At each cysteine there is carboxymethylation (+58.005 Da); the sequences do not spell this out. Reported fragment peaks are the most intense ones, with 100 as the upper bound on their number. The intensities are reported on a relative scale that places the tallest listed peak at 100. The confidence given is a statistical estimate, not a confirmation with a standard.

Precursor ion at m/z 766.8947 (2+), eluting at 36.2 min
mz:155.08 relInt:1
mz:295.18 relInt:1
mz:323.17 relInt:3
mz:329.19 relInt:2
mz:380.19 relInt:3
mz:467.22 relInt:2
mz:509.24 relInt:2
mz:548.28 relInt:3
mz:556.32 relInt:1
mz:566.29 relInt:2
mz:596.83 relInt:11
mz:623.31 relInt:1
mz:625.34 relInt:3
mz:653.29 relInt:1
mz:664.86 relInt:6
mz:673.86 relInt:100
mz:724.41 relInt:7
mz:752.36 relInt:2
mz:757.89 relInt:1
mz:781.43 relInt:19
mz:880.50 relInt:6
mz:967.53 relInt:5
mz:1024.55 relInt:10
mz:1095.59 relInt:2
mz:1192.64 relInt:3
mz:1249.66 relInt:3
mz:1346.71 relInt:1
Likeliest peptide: GEPGPAGSVGPAGAVGPR (confidence 99%)
Molecular formula: C65H105N21O22
Calculated mass: 1531.7743 Da
Precursor mass error: +0.4 ppm
Intensity explained: 96%
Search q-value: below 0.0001
Peak annotations: {"155.08": "PG internal", "323.17": "PGPA internal", "329.19": "y_3", "380.19": "PGPAG internal", "467.22": "PGPAGS internal", "509.24": "b_6", "556.32": "y_6", "596.83": "y_14^2", "625.34": "y_15^2", "653.29": "b_8", "664.86": "y_16-H2O^2", "673.86": "y_16^2", "724.41": "y_8", "752.36": "b_9", "757.89": "precursor-H2O^2", "781.43": "y_9", "880.50": "y_10", "967.53": "y_11", "1024.55": "y_12", "1095.59": "y_13", "1192.64": "y_14", "1249.66": "y_15", "1346.71": "y_16"}

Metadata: Sample organism: Sus scrofa. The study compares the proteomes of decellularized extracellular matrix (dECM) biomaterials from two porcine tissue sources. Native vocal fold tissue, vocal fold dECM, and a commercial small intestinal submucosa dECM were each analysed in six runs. Sample conditions: material: vocal fold; treatment: decellularized. The proteins underwent trypsin digestion. Instrument for these spectra: Orbitrap Fusion.